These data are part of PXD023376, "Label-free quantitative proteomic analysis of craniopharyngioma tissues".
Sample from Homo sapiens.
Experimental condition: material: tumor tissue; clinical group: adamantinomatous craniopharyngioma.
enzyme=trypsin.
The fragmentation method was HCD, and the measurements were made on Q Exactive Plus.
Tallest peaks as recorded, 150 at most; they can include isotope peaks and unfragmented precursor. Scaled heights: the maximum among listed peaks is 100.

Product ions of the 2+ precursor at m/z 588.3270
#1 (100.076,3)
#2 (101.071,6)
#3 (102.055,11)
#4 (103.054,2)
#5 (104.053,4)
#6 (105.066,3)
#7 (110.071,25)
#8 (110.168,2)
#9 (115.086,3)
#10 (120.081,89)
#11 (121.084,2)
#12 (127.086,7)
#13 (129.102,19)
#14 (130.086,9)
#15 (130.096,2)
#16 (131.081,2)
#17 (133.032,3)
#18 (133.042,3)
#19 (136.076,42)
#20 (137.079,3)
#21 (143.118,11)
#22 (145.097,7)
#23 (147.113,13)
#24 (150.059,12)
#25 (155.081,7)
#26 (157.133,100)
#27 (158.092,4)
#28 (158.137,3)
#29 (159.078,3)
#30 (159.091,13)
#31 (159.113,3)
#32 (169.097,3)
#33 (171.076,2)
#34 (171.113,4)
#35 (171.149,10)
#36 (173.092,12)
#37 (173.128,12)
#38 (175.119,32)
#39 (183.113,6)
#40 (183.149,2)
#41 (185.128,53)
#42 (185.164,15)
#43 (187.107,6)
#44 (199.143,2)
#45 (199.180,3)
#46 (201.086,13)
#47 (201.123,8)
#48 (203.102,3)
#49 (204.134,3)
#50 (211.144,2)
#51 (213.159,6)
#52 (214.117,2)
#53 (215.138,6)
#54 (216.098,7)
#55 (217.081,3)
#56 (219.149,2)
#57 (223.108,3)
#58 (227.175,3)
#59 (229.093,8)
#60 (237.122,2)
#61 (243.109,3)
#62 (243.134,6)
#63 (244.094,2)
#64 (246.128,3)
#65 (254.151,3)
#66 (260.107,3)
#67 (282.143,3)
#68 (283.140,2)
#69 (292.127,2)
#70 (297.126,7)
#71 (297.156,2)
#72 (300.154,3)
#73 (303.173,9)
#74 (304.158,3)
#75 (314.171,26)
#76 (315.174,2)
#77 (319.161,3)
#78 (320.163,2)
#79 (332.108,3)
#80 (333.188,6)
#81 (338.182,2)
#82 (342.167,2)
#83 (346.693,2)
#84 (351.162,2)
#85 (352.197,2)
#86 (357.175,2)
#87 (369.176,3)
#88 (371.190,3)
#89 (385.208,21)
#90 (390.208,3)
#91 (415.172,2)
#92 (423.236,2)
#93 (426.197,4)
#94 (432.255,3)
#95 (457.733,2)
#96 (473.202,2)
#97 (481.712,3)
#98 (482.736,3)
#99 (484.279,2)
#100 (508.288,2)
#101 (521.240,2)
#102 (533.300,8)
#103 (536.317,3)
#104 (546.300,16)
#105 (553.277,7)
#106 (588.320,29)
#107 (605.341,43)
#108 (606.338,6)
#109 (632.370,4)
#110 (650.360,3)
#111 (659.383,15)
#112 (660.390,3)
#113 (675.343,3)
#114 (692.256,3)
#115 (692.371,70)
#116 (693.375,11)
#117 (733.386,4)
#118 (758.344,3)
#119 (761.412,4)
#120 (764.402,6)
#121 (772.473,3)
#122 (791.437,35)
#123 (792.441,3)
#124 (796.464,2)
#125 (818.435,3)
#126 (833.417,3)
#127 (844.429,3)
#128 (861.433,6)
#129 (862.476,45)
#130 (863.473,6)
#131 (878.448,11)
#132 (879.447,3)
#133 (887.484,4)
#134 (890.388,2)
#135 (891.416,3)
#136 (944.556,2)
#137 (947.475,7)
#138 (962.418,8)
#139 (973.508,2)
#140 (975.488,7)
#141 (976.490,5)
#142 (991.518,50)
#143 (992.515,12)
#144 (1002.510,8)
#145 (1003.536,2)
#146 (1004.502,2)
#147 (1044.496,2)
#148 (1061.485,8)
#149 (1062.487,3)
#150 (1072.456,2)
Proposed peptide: AIEAVSPGLYR
Certainty: 99%
Chemical formula: C53H86N14O16; Precursor mass error: +4.1 ppm; Matched intensity: 54%; Cleavages seen: 8 of 10; Source protein: Copper-transporting ATPase 1 (ATP7A, Q04656); Protein positions: 334-344; Observed mass: 1174.639 Da
Peak assignments: 157.133: a2; 692.371: y6; 185.128: b2; 991.518: y9; 862.476: y8; 605.341: y5; 136.076: Imm-Y; 791.437: y7; 175.119: y1; 588.320: prec++; 314.171: b3; 385.208: b4; 201.086: EA internal; 992.515: y9 iso1; 173.092: EA-CO internal; 102.055: Imm-E; 143.118: AV-CO internal; 693.375: y6 iso1; 303.173: y5++; 127.086: PG-CO internal; 155.081: PG internal; 215.138: IE-CO internal; 187.107: VS internal; 863.473: y8 iso1; 243.134: IE internal; 606.338: y5 iso1; 158.092: y1-NH3; 171.113: AV internal; 169.097: VS-H2O internal; 158.137: a2 iso1; 792.441: y7 iso1; 159.113: VS-CO internal; 300.154: EAV internal; 282.143: EAV-H2O internal; 675.343: y6-NH3; 137.079: Imm-Y iso1; 346.693: y6++; 338.182: y2; 315.174: b3 iso1; 508.288: y4; 973.508: y9-H2O; 484.279: b5